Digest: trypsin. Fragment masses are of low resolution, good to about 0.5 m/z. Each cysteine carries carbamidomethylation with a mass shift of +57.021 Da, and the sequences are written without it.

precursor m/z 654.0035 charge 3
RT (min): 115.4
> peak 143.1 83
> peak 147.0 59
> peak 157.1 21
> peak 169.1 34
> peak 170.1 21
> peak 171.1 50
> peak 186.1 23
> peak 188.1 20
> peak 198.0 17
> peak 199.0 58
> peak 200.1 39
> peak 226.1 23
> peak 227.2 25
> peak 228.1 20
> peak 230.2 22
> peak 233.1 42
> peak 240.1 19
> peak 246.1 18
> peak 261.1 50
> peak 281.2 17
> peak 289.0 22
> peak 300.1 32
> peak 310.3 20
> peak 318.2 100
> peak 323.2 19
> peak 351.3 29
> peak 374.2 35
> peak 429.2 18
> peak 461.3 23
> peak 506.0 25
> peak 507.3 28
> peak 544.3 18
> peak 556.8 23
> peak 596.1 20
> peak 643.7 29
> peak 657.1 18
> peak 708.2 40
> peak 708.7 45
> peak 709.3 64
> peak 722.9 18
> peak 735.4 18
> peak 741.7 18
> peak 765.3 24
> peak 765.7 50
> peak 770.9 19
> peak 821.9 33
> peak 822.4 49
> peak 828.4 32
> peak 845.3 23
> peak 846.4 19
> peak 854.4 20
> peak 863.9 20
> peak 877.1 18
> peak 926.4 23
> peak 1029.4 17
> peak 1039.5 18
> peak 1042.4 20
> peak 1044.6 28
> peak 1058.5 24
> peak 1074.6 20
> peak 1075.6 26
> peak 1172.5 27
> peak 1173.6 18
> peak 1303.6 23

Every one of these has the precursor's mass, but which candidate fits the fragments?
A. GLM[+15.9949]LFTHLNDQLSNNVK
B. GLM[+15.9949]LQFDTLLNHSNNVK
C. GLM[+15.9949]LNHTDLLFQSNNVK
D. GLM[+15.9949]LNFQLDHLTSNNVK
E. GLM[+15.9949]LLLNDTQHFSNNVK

GLM[+15.9949]LLLNDTQHFSNNVK (E).

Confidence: very high
Peak assignments: 147.0 [y1]; 246.1 [y2]; 281.2 [y5^2]; 708.2 [y6]; 845.3 [y7]; 1074.6 [y9]; 1303.6 [y11]; 709.3 [y12^2]; 765.7 [y13^2]; 821.9 [y14^2]; 171.1 [b2]; 318.2 [b3]; 544.3 [b5]; 300.1 [b3-18]; 143.1 [a2]